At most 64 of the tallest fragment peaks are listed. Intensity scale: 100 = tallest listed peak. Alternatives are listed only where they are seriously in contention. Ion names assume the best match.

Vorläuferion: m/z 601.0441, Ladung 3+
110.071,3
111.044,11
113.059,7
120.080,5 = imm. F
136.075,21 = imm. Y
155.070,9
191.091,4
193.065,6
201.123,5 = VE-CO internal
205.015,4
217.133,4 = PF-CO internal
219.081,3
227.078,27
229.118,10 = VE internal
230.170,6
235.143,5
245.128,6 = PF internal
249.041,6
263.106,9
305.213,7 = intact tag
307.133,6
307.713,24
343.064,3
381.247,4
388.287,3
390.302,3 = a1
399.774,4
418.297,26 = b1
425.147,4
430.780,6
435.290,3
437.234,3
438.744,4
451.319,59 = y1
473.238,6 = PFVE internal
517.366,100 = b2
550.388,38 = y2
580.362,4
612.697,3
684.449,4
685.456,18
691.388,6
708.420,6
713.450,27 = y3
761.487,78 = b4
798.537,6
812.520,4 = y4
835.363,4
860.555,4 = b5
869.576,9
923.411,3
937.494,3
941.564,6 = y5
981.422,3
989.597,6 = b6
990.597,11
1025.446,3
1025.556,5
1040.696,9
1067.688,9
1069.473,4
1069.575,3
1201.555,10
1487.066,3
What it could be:
1) [TMTpro]-LVPFVEVYVK[TMTpro] [99%]
Formula: C76[13C]14H143N13[15N]4O20 | Calculated monoisotopic mass: 1800.1046 Da | Mass error: +3.2 ppm | Explained intensity: 59% | Cleavages seen: 8 of 9 | Neutral mass: 1800.110 Da

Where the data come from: Peptides were produced with trypsin as the protease. Instrument used: Orbitrap Exploris 480. Fragment m/z values are singly charged equivalents where a charge could be assigned, and as recorded otherwise.